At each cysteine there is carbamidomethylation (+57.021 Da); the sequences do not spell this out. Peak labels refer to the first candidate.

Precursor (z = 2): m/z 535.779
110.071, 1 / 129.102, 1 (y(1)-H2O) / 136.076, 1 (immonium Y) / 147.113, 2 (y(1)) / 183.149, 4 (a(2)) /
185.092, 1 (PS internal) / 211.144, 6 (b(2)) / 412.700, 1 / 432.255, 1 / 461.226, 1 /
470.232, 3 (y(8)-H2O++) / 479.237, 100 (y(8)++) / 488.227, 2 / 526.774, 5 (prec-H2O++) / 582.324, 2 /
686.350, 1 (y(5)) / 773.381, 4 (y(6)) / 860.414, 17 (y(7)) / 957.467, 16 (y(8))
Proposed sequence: IPSSTQFYK - 99%
Modifications: none
Formula: C50H75N11O15
Explained intensity: 95%
Precursor neutral mass: 1069.543 Da
Residues the ladder does not order: T5-Y8

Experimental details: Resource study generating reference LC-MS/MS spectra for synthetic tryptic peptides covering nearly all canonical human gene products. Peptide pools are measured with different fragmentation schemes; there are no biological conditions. The sample: run type: standard. Fragmentation was done with HCD. The sample consists of synthetic peptides.